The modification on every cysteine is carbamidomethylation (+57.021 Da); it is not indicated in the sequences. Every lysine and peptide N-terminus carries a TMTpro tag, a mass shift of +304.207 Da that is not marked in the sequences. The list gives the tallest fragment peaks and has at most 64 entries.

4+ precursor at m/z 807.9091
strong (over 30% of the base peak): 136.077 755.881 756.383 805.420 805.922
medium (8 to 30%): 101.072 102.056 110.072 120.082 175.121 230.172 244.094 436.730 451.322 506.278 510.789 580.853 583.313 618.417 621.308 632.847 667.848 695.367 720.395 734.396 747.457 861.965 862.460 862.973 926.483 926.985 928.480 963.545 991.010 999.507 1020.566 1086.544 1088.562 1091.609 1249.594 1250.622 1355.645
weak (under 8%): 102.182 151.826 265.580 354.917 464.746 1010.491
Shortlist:
* ESLRPYDVMDVIEQYSAGHLDMLSR (prob. 0.99)
PTMs: only the fixed ones
Error: +4.9 ppm
Intensity explained: 70%
Bonds covered: 14 of 24
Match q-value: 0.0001
Protein: Potassium voltage-gated channel subfamily KQT member 2 (Kcnq2, Q9Z351)
Organism: Mus musculus
Precursor neutral mass: 3227.607 Da
Residues the ladder does not order: E1-D7, M9-D10, G18-H19, M22-S24
Assigned peaks:
* 101.07 = imm Q
* 102.06 = imm E
* 110.07 = imm H
* 136.08 = imm Y
* 175.12 = y1
* 464.75 = y8(2+)
* 506.28 = y4
* 583.31 = b7(2+)
* 621.31 = y5
* 632.85 = b8(2+)
* 734.40 = y6
* 755.88 = b10(2+)
* 756.38 = b10(2+)+i
* 805.42 = b11(2+)
* 805.92 = b11(2+)+i
* 861.97 = b12(2+)
* 862.46 = b12(2+)+i
* 926.48 = b13(2+)
* 926.99 = b13(2+)+i
* 928.48 = y8
* 999.51 = y9
* 1086.54 = y10
* 1249.59 = y11

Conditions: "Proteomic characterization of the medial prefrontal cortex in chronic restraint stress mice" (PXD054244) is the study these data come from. The sample analysed here came from Mus musculus. Conditions of this sample: material: medial prefrontal cortex. The protein sample was treated with trypsin for digestion. Instrument = Orbitrap Fusion Lumos.